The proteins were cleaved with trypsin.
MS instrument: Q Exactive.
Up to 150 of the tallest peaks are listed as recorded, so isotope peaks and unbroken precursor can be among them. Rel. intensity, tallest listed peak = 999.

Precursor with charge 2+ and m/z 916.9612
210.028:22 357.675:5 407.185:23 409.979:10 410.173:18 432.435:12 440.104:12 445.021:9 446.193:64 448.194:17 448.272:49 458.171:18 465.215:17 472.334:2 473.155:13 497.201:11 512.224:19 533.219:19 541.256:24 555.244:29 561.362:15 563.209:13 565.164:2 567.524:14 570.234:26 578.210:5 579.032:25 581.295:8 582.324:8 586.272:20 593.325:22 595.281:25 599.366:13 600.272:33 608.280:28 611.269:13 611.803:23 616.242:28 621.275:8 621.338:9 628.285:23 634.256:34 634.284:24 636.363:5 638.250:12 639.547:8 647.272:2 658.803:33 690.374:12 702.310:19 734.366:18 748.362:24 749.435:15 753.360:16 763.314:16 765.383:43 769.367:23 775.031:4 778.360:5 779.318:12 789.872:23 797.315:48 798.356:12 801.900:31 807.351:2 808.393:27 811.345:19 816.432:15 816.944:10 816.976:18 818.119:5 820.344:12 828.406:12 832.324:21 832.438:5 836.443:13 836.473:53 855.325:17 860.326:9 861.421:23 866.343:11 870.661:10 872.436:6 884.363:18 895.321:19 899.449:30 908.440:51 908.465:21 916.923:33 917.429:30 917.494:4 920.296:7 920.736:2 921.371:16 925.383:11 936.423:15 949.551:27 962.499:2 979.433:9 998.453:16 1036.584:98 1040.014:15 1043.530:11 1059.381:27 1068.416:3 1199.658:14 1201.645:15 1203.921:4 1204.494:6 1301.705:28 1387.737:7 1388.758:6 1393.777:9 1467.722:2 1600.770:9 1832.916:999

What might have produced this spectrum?
DSKDSTYSLSSTLTLSK
P(correct): 0.99

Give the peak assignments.
y4 = 448.272; y5 = 561.362; y7 = 749.435; y8 = 836.473; y9 = 949.551; y10 = 1036.584; y11 = 1199.658; y13 = 1387.737; b4 = 446.193; b5 = 533.219; b6 = 634.256; b7 = 797.315; b8 = 884.363; b7-H2O = 779.318; b8-H2O = 866.343; b9-H2O = 979.433; precursor-NH3++ = 908.440; precursor = 1832.916